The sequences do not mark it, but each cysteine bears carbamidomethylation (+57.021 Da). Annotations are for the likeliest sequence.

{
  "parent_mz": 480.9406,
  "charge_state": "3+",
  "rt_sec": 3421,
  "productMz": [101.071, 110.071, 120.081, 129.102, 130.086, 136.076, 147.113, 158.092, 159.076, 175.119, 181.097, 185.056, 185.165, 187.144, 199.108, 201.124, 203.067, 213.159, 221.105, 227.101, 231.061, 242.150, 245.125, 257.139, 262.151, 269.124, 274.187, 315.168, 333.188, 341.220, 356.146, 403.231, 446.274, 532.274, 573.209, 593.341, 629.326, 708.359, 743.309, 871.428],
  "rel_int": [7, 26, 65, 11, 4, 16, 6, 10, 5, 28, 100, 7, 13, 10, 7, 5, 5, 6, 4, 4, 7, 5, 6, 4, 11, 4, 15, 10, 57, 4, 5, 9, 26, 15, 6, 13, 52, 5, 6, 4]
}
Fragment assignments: [(175.119, "y1 +R"), (274.187, "y2 +V"), (403.231, "y3 +E"), (532.274, "y4 +E"), (629.326, "y5 +P"), (315.168, "y5 2+"), (213.159, "b2 +VI"), (341.220, "b3 +Q"), (158.092, "y1-NH3"), (185.165, "a2"), (356.146, "PEE internal"), (101.071, "imm. Q")]
Candidate: VIQSAISIPEEVR [99%]
Modified residues: none
Calculated mass: 1439.7984 Da
Mass error: +1.1 ppm
Explained intensity: 29%
Bond coverage: 7 of 12
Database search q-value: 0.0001
Protein: Translation initiation factor IF-2 (infB, A0AAE7P8D2)
Protein positions: 369-381
Organism: Helicobacter pylori
Neutral mass: 1439.800 Da

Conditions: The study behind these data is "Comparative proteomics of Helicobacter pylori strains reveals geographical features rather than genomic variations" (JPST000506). Sample details: organism: Helicobacter pylori. The proteins had been digested by trypsin.